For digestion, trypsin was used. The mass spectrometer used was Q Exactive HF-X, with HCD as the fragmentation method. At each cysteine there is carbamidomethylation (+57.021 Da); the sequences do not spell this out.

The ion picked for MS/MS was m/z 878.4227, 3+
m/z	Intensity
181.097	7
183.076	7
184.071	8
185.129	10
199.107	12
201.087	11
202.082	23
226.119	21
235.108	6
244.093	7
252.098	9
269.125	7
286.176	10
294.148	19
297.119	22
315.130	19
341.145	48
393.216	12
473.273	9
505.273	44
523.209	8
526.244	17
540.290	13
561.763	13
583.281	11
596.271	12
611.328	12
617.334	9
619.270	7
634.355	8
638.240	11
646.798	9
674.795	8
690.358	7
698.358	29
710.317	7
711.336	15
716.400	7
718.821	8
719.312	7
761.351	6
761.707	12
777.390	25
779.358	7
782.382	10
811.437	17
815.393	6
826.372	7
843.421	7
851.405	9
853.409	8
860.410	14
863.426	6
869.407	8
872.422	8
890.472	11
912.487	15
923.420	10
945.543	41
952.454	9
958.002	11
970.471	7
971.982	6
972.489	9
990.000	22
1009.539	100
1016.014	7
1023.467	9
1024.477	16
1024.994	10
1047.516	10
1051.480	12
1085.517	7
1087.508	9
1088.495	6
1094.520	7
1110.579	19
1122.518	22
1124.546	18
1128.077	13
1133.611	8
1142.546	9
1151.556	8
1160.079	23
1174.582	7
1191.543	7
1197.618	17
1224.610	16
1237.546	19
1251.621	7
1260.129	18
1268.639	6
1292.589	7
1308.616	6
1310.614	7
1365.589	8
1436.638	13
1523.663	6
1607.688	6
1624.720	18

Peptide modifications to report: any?
Yes, record acetylation on the N-terminus and oxidation on M23.

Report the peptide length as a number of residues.
The peptide has 24 residues.

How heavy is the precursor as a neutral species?
2632.246 Da, calculated as (m/z − 1.00728) × 3.

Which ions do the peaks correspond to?
mz,ion
294.15,y2
393.22,y3
540.29,y4
611.33,y5
698.36,y6
811.44,y7
912.49,y8
1009.54,y9
505.27,y9++
1110.58,y10
1197.62,y11
990.00,y18++
1047.52,y19++
1160.08,y21++
201.09,b2
315.13,b3
1122.52,b10
561.76,b10++
1237.55,b11
619.27,b11++
1365.59,b12
1436.64,b13
718.82,b13++
1523.66,b14
1624.72,b15
634.36,y6-CH4SO
945.54,y9-CH4SO
473.27,y9-CH4SO++
1251.62,y12-NH3
958.00,y18-CH4SO++
1151.56,y21-NH3++
183.08,b2-H2O
297.12,b3-H2O
523.21,b5-NH3
638.24,b6-NH3
674.80,b12-NH3++
710.32,b13-NH3++
1607.69,b15-NH3
1094.52,a10
872.42,prec-H2O+++
181.10,internal TP-H2O
184.07,internal SN-H2O
199.11,internal TP
202.08,internal SN
226.12,internal PQ
244.09,internal QD
341.15,internal PQD
583.28,internal PDRVD
617.33,internal PTLSAF

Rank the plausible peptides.
[Acetyl]-ASNPQDPDRVDQASTPTLSAFVM[Oxidation]K (confident, 99%)

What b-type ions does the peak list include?
b2, b3, b10, b11, b12, b13, b14 and b15.

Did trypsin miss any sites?
1 altogether: after R9.

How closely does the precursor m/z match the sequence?
Calculation gives m/z 878.4219, hence an error of +0.9 ppm.

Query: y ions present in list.
y2, y3, y4, y5, y6, y7, y8, y9, y10, y11, y18, y19 and y21.